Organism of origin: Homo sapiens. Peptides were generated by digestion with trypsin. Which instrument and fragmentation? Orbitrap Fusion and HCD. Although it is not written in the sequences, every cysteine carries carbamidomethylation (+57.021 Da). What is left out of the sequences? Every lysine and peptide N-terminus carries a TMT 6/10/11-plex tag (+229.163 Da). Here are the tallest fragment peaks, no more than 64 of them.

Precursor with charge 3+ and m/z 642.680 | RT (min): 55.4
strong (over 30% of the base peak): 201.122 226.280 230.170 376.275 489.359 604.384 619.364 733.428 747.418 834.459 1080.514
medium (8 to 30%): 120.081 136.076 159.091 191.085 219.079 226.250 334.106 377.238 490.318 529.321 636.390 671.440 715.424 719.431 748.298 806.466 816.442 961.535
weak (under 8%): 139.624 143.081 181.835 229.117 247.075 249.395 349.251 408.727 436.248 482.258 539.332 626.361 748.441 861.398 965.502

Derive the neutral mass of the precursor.
The calculation (m/z − 1.00728) × 3 returns 1925.018 Da.

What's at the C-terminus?
K = lysine.

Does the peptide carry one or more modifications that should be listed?
Negative.

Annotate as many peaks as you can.
* 376.275 = y1 +K
* 489.359 = y2 +L
* 604.384 = y3 +D
* 733.428 = y4 +E
* 961.535 = y6 +DI
* 377.238 = b1 +F
* 490.318 = b2 +L
* 619.364 = b3 +E
* 747.418 = b4 +Q
* 834.459 = b5 +S
* 965.502 = b6 +M
* 1080.514 = b7 +D
* 715.424 = y4-18
* 816.442 = b5-18
* 719.431 = a4
* 191.085 = int. SM-28
* 201.122 = int. DI-28
* 219.079 = int. SM
* 229.117 = int. DI
* 247.075 = int. MD
* 334.106 = int. SMD
* 120.081 = F immonium
* 230.170 = intact tag

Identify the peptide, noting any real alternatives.
FLEQSMDIEDLK (very high)